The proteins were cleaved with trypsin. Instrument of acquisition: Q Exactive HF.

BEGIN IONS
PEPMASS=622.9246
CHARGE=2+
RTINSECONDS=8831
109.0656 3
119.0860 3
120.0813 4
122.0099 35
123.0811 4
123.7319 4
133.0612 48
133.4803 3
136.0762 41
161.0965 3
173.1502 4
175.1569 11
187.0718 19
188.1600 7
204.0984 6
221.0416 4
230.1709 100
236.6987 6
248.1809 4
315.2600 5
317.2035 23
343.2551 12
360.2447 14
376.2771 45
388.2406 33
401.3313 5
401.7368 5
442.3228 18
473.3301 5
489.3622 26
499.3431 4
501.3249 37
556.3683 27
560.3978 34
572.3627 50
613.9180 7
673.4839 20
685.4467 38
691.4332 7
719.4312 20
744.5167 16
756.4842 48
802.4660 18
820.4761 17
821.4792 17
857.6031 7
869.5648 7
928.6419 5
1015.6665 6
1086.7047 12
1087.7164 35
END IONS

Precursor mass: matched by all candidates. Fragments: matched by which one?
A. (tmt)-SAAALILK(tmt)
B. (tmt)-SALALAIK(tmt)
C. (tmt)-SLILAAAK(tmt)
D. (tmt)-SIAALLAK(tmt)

B
Number of matched b and y ions: 8 for A, 14 for B, 4 for C and 10 for D.

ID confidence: firm
Annotated peaks: intact tag 230.1709, b1 317.2035, a2 360.2447, y1 376.2771, b2 388.2406, a3 473.3301, y2 489.3622, b3 501.3249, y3 560.3978, b4 572.3627, p-H2O(2+) 613.9180, y4 673.4839, b5 685.4467, y5 744.5167, b6 756.4842, y6 857.6031, b7 869.5648, y7 928.6419